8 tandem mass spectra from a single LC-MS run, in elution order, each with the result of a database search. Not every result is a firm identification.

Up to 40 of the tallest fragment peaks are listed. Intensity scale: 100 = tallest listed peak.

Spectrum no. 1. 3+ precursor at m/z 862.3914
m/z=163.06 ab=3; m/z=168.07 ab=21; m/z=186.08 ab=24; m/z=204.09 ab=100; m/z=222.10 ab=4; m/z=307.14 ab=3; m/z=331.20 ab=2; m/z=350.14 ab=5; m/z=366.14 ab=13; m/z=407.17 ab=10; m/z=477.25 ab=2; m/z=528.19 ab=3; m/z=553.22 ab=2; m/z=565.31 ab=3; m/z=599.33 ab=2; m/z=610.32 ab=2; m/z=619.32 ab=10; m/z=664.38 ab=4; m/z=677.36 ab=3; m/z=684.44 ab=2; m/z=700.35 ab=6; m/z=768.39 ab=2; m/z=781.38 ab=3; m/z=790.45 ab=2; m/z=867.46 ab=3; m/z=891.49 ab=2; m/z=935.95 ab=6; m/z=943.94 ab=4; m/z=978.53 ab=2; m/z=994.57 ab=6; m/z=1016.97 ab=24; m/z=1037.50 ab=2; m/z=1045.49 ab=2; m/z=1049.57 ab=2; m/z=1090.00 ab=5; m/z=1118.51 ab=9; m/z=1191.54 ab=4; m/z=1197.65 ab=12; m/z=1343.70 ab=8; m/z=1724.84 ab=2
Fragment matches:
ion	m/z
HexNAc	204.09
HexNAc-H2O	186.08
HexNAc-2H2O	168.07
HexHexNAc	366.14
Y1	1197.65
Y1+Fuc	1343.70
Y0	994.57
b6	664.38
Y5^2	943.94
b5	565.31
Hex2HexNAc	528.19
Y1^2	599.33
y3	331.20
Y4	1724.84
Assignment: NVTLHVPSK plus an N-glycan near 1591 Da; its composition is open
Conf.: 0.90

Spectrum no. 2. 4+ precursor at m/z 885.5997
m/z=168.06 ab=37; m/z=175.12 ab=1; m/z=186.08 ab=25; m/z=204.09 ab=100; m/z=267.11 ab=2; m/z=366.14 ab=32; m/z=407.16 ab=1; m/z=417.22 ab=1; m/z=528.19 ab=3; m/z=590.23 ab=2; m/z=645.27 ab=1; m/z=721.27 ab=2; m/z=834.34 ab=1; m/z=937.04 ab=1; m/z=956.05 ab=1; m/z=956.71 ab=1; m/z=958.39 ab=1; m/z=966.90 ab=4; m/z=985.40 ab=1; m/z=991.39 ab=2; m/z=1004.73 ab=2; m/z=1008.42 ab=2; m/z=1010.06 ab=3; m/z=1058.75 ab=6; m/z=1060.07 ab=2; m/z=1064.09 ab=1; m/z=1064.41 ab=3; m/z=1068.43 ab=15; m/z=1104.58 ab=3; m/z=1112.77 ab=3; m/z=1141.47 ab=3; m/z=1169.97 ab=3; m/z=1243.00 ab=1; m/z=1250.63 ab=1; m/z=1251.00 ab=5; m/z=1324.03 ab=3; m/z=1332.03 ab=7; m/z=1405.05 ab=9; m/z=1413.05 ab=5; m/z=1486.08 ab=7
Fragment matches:
ion	m/z
HexNAc	204.09
HexNAc-2H2O	168.06
HexHexNAc	366.14
HexNAc-H2O	186.08
Y1^2	1068.43
Y4^2	1332.03
Y5^2	1413.05
Y3^2	1251.00
Y0^2	966.90
Y2^2	1169.97
Y1+Fuc^2	1141.47
Hex2HexNAc	528.19
b2	267.11
b5	590.23
b6	721.27
y1	175.12
y8	985.40
Y2+Fuc^2	1243.00
y4	417.22
Assignment: HEEGHMLN[+1606.5867]C[+57.0215]TC[+57.0215]FGQGR
Conf.: 0.90
Chemical formula: C139H219N31O70S3
Calculated mass: 3538.3692 Da
Error: +0.1 ppm
Order taken from the database: H1-E2, E3-H5, L7-N8, C9-F12, G13-G15

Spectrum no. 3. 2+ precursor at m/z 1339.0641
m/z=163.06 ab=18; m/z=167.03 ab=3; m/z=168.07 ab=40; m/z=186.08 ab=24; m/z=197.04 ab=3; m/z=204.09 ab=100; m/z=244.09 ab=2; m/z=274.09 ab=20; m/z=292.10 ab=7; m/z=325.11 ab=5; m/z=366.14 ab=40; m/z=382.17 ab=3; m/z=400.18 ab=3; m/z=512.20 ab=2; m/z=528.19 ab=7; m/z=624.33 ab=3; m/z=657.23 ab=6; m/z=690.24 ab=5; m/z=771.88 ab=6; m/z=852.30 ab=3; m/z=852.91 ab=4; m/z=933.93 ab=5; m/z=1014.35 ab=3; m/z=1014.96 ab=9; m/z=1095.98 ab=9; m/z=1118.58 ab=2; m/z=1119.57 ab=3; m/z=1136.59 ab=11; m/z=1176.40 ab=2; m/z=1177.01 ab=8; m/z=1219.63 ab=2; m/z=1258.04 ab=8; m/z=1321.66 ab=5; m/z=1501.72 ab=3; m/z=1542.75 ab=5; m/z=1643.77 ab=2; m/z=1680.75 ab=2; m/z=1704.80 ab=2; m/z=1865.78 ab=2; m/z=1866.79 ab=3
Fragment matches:
ion	m/z
HexNAc	204.09
HexNAc-2H2O	168.07
HexHexNAc	366.14
HexNAc-H2O	186.08
Y0	1136.59
Y5^2	1014.96
Hex2HexNAc	528.19
Y2^2	771.88
Y4^2	933.93
Y2	1542.75
Y3^2	852.91
b4-18	382.17
y5	624.33
b4	400.18
b2	244.09
Y3	1704.80
Assignment: ENVGIYNLSK, glycosylated (about 1541 Da of glycan, composition uncertain)
Conf.: 0.90

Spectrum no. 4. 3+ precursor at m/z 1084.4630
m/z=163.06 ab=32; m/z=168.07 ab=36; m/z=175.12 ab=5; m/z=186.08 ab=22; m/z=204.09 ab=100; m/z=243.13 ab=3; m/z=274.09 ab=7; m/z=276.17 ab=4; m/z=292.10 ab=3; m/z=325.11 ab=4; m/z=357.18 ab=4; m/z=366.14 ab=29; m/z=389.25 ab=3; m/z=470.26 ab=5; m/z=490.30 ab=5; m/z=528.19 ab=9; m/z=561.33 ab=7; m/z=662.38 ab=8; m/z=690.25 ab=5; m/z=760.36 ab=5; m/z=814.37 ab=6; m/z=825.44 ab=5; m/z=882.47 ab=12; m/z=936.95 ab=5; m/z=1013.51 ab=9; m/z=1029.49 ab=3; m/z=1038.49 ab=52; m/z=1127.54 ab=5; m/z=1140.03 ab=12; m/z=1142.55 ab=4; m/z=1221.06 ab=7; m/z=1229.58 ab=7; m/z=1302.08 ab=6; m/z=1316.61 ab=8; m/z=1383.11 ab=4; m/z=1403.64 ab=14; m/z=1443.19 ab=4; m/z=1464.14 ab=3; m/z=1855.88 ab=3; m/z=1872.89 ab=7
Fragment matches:
ion	m/z
HexNAc	204.09
Y1^2	1038.49
HexNAc-2H2O	168.07
HexHexNAc	366.14
HexNAc-H2O	186.08
y13	1403.64
y8	882.47
Y2^2	1140.03
y9	1013.51
Hex2HexNAc	528.19
y12	1316.61
y6	662.38
Y3^2	1221.06
y11	1229.58
Y0	1872.89
y5	561.33
Y4^2	1302.08
Y3^3	814.37
y4	490.30
y1	175.12
Y0^2	936.95
Y2^3	760.36
b4	470.26
y7	825.44
y10	1142.55
b3	357.18
Y5^2	1383.11
y2	276.17
b2	243.13
y3	389.25
Assignment: LENLSSSEMGYTATLTR plus an N-glycan near 1378 Da; its composition is open
Conf.: 0.90

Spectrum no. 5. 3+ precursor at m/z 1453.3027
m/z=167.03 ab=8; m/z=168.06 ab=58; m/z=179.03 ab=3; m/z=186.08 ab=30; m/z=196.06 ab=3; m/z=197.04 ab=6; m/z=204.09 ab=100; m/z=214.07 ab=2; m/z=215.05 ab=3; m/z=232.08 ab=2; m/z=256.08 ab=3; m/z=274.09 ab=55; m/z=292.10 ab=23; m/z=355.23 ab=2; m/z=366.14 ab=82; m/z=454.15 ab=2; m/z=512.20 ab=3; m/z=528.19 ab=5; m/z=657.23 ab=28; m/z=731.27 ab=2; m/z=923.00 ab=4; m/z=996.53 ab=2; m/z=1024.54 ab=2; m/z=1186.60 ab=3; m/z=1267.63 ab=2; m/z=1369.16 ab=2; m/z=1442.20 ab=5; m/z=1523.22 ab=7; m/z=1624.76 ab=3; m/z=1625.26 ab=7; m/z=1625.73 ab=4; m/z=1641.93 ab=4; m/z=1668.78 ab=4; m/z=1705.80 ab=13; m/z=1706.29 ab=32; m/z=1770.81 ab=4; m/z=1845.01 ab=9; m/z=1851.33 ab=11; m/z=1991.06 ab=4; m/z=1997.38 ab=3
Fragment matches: no ion series assigned
Assignment: unassigned

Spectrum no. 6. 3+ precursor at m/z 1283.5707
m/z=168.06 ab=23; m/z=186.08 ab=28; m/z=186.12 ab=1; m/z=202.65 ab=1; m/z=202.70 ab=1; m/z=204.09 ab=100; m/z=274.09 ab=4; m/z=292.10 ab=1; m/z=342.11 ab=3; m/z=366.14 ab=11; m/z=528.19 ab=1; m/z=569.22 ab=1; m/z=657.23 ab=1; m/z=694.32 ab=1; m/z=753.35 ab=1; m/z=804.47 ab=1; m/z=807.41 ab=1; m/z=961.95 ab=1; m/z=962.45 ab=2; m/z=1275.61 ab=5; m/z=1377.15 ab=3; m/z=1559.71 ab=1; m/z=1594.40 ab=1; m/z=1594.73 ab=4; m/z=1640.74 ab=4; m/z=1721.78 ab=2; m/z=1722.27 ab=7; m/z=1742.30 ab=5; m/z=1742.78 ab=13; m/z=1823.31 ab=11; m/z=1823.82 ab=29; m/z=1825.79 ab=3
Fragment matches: no ion series assigned
Assignment: not identified

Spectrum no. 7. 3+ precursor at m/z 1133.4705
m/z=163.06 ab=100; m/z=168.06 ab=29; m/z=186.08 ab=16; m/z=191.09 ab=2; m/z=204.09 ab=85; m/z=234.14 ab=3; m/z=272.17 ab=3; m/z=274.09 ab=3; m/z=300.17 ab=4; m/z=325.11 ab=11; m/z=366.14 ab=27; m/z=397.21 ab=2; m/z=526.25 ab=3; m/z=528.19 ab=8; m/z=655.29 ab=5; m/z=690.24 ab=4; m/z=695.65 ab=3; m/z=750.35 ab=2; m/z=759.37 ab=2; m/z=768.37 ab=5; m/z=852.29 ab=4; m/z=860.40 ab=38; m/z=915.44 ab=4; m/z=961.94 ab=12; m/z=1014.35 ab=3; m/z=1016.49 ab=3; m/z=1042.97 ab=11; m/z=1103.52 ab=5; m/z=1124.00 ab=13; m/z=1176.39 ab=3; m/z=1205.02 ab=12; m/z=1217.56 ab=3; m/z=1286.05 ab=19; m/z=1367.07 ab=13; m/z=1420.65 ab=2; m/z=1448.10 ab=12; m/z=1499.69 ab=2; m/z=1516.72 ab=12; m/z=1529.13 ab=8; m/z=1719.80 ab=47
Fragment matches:
ion	m/z
HexNAc	204.09
Y1	1719.80
Y1^2	860.40
HexNAc-2H2O	168.06
HexHexNAc	366.14
HexNAc-H2O	186.08
Y4^2	1124.00
Y2^2	961.94
Y5^2	1205.02
Y0	1516.72
Y3^2	1042.97
Hex2HexNAc	528.19
y9	1103.52
y5	655.29
y6	768.37
b2	300.17
y7	915.44
y4	526.25
a2	272.17
NeuAc-H2O	274.09
y8	1016.49
y2	234.14
y10	1217.56
Y3^3	695.65
y3	397.21
Assignment: LWNSTFLEEYSK carrying about 1882 Da of N-glycan of unsettled composition
Conf.: 0.90

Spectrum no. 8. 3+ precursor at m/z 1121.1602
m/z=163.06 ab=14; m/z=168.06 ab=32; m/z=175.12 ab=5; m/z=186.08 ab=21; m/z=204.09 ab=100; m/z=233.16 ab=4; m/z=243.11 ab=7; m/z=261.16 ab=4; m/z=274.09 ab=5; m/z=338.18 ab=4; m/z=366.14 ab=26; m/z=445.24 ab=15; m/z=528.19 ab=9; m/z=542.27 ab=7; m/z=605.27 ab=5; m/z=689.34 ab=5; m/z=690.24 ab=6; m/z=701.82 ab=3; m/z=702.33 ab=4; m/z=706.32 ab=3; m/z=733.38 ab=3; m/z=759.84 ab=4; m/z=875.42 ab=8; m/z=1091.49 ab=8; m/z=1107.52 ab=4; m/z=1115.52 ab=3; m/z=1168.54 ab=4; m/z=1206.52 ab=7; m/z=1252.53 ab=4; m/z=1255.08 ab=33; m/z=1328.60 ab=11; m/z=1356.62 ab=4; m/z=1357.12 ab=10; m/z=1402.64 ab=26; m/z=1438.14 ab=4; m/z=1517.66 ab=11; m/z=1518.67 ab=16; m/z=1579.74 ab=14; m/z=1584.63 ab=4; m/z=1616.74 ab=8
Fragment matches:
ion	m/z
HexNAc	204.09
Y1^2	1255.08
HexNAc-2H2O	168.06
HexHexNAc	366.14
y11	1402.64
HexNAc-H2O	186.08
Y4^2	1518.67
y12	1517.66
Y2^2 iso1	1357.12
Hex2HexNAc	528.19
y13	1616.74
y8	1091.49
y6	875.42
y9	1206.52
y4	542.27
y5	689.34
y1	175.12
y11^2 iso1	702.33
y2	338.18
b2	261.16
Y2^2	1356.62
a2	233.16
y11^2	701.82
Assignment: FLNDSIVDPVDSEWFGFYR carrying about 1054 Da of N-glycan of unsettled composition, taking the precursor as the M+1 isotope peak
Conf.: 0.90

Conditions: The proteins were cleaved with trypsin. Note that fragmentation was by HCD.